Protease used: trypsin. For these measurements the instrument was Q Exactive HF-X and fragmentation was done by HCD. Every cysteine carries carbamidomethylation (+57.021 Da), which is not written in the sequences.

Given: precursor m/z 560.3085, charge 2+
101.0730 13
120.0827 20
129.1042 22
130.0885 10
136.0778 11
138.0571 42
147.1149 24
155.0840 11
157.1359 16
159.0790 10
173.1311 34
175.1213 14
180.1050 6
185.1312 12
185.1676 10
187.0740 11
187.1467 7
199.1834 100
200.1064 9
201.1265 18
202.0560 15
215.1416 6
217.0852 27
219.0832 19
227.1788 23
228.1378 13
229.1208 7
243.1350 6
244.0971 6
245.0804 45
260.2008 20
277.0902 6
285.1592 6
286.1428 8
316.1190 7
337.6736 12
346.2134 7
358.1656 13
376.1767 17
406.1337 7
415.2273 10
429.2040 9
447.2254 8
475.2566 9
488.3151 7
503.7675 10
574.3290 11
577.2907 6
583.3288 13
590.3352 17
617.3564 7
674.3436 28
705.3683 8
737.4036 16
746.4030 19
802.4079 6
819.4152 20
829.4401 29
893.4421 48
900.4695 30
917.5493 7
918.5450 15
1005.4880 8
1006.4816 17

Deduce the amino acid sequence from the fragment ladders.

Precursor m/z = 560.3085, charge = 2+, neutral mass = 1118.602 Da.

y ladder, starting at 19.018 for water plus a proton, read from the C-terminus:
y1 147.1149: +128.0971 = K
y2 260.2008: +113.0859 = L/I
y4 488.3151: +228.1143 = tentatively D + L/I, or E + V, order unknown
y5 617.3564: +129.0413 = E
y6 746.4030: +129.0466 = E
y7 893.4421: +147.0391 = M(+15.99)
Going from the last y ion to the whole peptide (MH+): 226.17 = a gap consistent with L/I + L/I

These singly charged ions give only part of the sequence: {226.17}M(ox)EE{228.1143}LK. L = Leu or Ile.

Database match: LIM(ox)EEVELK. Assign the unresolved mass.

The gap of 226.17 is LI, calculated 226.168.
The gap of 228.1143 is VE, calculated 228.111.
The peptide's calculated mass is 1118.589 Da.

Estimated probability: 99%
Annotation: 147.1149 y1 +K; 260.2008 y2 +L; 488.3151 y4 +VE; 617.3564 y5 +E; 746.4030 y6 +E; 893.4421 y7 +M(ox); 447.2254 y7++; 503.7675 y8++ +I; 227.1788 b2 +LI; 129.1042 y1-H2O; 130.0885 y1-NH3; 829.4401 y7-CH4SO; 415.2273 y7-CH4SO++; 199.1834 a2; 358.1656 EEV internal; 406.1337 M(ox)EE internal
Probable second peptide in the scan: DAINMVEAGAK, charge 2, m/z 559.79; its peaks: 187.0740 b2; 346.2134 y4; 475.2566 y5; 574.3290 y6; 705.3683 y7; 819.4152 y8